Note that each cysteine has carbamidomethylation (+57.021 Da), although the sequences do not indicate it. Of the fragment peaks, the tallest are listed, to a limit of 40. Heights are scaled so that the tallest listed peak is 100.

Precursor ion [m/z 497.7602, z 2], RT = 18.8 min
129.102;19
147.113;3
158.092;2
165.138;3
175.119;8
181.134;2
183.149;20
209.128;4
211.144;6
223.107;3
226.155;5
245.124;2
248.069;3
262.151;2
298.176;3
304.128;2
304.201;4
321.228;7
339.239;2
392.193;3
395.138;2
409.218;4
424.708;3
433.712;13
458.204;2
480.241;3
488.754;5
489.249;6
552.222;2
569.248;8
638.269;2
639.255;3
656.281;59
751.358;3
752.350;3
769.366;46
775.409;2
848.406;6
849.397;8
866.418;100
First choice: KPLSCFSR
Match confidence: 99%
Alternative assignments: nothing close
Formula: C43H71N13O12S; Intensity explained: 89%; Neutral mass: 993.506 Da; Order not fixed by the main ion series: none
Assignments:
  158.092 y1-NH3
  175.119 y1
  183.149 internal PL-CO
  209.128 b2-NH3
  211.144 internal PL
  226.155 b2
  245.124 y2-NH3
  248.069 internal SC
  262.151 y2
  298.176 internal PLS
  321.228 b3-H2O
  339.239 b3
  392.193 y3-NH3
  395.138 internal SCF
  409.218 y3
  424.708 y7-H2O++
  433.712 y7++
  458.204 internal PLSC
  488.754 prec-H2O++
  489.249 prec-NH3++
  552.222 y4-NH3
  569.248 y4
  638.269 y5-H2O
  639.255 y5-NH3
  656.281 y5
  751.358 y6-H2O
  769.366 y6
  848.406 y7-H2O
  849.397 y7-NH3
  866.418 y7

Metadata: Frag. method: HCD. Origin: chemical peptide synthesis.